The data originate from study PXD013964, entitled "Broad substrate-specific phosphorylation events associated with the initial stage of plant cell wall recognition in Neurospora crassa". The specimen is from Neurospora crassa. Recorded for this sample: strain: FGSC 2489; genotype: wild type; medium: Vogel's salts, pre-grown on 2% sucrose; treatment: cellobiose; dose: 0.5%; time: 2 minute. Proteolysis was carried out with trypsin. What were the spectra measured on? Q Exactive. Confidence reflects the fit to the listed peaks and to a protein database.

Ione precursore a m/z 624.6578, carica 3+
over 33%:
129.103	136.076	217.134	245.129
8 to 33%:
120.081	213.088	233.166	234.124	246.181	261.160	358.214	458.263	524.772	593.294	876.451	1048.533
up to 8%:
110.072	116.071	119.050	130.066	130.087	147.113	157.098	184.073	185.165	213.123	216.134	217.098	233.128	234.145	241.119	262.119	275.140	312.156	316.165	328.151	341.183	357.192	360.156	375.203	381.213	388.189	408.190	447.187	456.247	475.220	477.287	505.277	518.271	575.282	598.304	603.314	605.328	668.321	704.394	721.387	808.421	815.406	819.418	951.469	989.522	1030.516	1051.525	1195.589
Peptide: GVYPFLFPE(me)SKPDFSK 90%
PTMs: methylation on E9
Elemental formula: C92H130N18O24
Error: +0.6 ppm
Explained intensity: 78%
Bond coverage: 10 of 15
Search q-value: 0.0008
Taxon: Neurospora crassa
Order not fixed by the main ion series: G1-V2, P4-L6, P8-E9, P12-D13
Ion assignments: 120.081 imm F, 129.103 a2, 130.087 y1-NH3, 136.076 imm Y, 147.113 y1, 157.098 b2, 213.088 internal-PD, 213.123 internal-PE(me)-CO, 216.134 y2-H2O, 217.134 internal-PF-CO, 233.166 internal-FL-CO, 234.145 y2, 241.119 internal-PE(me), 245.129 internal-PF, 261.160 internal-FL, 328.151 internal-PE(me)S, 341.183 internal-KPD, 358.214 internal-PFL, 360.156 internal-PDF, 381.213 y3, 388.189 internal-FPE(me), 408.190 internal-YPF, 447.187 internal-PDFS, 456.247 internal-PE(me)SK, 475.220 internal-FPE(me)S, 518.271 y13 3+, 524.772 y9 2+, 575.282 y5-H2O, 593.294 y5, 598.304 y10 2+, 668.321 internal-PE(me)SKPD, 721.387 y6, 808.421 y7, 1030.516 y9-H2O, 1048.533 y9